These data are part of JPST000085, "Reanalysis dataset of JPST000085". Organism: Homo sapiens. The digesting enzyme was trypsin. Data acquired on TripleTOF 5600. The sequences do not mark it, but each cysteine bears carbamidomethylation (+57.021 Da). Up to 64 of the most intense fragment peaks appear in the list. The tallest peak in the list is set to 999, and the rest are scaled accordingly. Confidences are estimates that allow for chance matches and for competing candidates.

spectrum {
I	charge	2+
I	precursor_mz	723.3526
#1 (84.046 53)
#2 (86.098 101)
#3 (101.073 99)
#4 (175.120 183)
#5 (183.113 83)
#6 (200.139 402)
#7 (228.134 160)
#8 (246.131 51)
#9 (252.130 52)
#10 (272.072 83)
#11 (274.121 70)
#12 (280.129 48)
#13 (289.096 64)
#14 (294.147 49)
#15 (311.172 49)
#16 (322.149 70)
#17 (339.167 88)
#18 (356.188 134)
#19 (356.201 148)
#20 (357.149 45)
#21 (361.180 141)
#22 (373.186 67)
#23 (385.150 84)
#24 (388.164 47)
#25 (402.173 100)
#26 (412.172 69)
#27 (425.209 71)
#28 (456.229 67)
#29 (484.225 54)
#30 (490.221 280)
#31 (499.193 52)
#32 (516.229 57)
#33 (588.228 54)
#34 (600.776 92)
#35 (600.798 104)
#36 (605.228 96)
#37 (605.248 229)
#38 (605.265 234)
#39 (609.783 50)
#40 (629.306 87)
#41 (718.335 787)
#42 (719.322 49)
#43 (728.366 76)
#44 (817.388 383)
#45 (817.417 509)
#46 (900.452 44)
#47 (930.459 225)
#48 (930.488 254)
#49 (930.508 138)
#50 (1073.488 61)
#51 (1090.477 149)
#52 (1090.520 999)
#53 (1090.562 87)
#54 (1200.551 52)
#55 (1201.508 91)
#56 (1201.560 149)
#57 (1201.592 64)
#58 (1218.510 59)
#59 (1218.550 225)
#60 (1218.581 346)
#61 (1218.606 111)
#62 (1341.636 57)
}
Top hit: NLQCLVIDEADR (confidence 99%)
PTMs: only the fixed ones
Monoisotopic mass: 1444.6980 Da
Mass error: -5.1 ppm
Explained intensity: 62%
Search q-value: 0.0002
Protein: ATP-dependent RNA helicase DDX18 (DDX18, Q9NVP1)
Position in protein: 326-337
Protein's organism: Homo sapiens
Fragment matches:
mz,ion
84.046,E-H2O immonium
86.098,L/I immonium
175.120,y1
200.139,a2
228.134,b2
274.121,int(CL)
289.096,int(QC)
339.167,b3-NH3
356.188,b3
361.180,y3
490.221,y4
499.193,b4-NH3
516.229,b4
588.228,y5-NH3
600.798,y10-H2O^2+
605.248,y5
609.783,y10^2+
629.306,b5
718.335,y6
728.366,b6
817.417,y7
930.488,y8
1073.488,y9-NH3
1090.520,y9
1200.551,y10-H2O
1201.560,y10-NH3
1218.581,y10